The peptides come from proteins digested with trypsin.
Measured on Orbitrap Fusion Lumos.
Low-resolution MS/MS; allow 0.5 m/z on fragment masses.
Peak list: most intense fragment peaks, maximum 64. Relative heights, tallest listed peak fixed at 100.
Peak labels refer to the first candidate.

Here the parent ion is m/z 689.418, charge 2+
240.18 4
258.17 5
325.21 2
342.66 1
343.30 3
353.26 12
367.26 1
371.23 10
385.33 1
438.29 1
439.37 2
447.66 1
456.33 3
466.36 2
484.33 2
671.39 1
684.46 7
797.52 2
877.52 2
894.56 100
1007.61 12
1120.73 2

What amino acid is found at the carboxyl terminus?
That is arginine (R).

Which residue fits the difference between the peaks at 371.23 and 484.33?
The difference is 113.10, which corresponds to leucine or isoleucine (L/I), residue mass 113.08.

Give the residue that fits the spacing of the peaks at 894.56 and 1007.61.
Observed 113.05, residue mass 113.08, matched to leucine or isoleucine (L/I).

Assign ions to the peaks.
[(684.46, "y6"), (894.56, "y8"), (1007.61, "y9"), (258.17, "b3"), (371.23, "b4"), (484.33, "b5"), (438.29, "y4-H2O"), (439.37, "y4-NH3"), (240.18, "b3-H2O"), (353.26, "b4-H2O"), (466.36, "b5-H2O"), (343.30, "a4")]

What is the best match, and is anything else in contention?
#1 GVTIIPLPMPLAR (confidence 0.99)

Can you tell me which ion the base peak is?
m/z 894.56 is due to y8, that is, the last 8 residues (PLPMPLAR), charge 1+.